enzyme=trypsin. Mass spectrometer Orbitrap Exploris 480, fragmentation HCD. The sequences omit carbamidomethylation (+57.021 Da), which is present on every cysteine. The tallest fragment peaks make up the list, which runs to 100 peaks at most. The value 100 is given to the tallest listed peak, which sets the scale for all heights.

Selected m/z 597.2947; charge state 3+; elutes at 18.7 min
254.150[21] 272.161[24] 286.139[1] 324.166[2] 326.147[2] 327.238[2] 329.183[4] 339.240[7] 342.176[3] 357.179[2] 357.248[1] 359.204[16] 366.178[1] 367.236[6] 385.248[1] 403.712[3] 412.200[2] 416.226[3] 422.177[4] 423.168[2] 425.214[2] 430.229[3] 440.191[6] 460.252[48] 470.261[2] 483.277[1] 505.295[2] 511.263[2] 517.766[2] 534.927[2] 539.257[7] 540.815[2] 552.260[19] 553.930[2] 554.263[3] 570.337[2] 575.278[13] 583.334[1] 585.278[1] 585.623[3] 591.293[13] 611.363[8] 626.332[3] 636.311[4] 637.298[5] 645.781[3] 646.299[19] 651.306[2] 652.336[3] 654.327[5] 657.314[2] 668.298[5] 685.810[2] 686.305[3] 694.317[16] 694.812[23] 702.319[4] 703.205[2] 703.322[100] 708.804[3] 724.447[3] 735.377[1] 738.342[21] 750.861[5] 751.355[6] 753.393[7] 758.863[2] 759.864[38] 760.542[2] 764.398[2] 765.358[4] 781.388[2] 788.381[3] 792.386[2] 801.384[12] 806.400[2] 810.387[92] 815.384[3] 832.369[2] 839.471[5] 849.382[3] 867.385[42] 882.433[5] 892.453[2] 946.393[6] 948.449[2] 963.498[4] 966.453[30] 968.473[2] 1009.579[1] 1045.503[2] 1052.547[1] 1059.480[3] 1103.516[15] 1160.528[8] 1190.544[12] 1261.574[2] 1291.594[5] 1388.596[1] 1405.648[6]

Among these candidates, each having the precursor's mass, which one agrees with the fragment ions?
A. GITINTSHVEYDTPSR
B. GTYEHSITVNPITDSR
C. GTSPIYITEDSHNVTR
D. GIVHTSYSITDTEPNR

Pick A, GITINTSHVEYDTPSR.

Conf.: secure
Fragment ions: {"b_3-H2O": 254.150, "b_3": 272.161, "int. TPS": 286.139, "int. SHV": 324.166, "int. TSH": 326.147, "int. TIN": 329.183, "y_3-NH3": 342.176, "a_4": 357.248, "y_3": 359.204, "int. HVE": 366.178, "b_4-H2O": 367.236, "b_4": 385.248, "b_8-H2O++": 403.712, "int. TSHV": 425.214, "int. TINT": 430.229, "int. NTSH": 440.191, "y_4": 460.252, "b_10-H2O++": 517.766, "y_9++": 552.260, "y_5": 575.278, "prec-H2O+++": 591.293, "y_11-H2O++": 637.298, "y_11++": 646.299, "y_12-H2O++": 694.317, "y_12-NH3++": 694.812, "y_12++": 703.322, "y_6": 738.342, "y_13-H2O++": 750.861, "y_13-NH3++": 751.355, "y_13++": 759.864, "y_14-H2O++": 801.384, "y_14++": 810.387, "y_7-H2O": 849.382, "y_7": 867.385, "y_8-H2O": 948.449, "y_8": 966.453, "b_10": 1052.547, "y_9": 1103.516, "y_10": 1190.544, "y_11": 1291.594, "y_12": 1405.648}